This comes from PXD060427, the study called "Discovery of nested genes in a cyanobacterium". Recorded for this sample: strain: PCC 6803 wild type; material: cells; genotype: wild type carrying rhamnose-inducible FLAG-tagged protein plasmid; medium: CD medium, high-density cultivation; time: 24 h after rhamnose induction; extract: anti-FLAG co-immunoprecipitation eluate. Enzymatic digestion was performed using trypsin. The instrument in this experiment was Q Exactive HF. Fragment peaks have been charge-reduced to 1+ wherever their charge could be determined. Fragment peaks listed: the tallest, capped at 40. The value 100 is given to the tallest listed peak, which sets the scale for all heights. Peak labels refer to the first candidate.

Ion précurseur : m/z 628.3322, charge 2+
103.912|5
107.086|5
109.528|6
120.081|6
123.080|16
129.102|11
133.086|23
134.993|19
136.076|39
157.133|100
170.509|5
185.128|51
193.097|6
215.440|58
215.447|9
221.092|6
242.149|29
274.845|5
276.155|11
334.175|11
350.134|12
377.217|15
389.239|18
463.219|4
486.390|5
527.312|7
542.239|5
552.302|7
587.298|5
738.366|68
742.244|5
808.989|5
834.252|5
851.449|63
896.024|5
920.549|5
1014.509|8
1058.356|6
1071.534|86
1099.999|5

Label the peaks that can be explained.
ion	m/z
y2	276.155
y3	389.239
y4	552.302
y6	738.366
y7	851.449
y8	1014.509
y9	1071.534
b2	185.128
b3	242.149
y1-H2O	129.102
a2	157.133
internal GY-CO	193.097
internal GY	221.092
internal LGY	334.175
internal GEY	350.134
internal YLGE	463.219
immonium Y	136.076

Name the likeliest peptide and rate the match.
ALGYLGEYLEK, firm, 99%

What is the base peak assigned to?
The m/z 157.133 peak is a2, meaning the first 2 residues (AL), charge 1+, minus CO.

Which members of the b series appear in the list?
b2 and b3.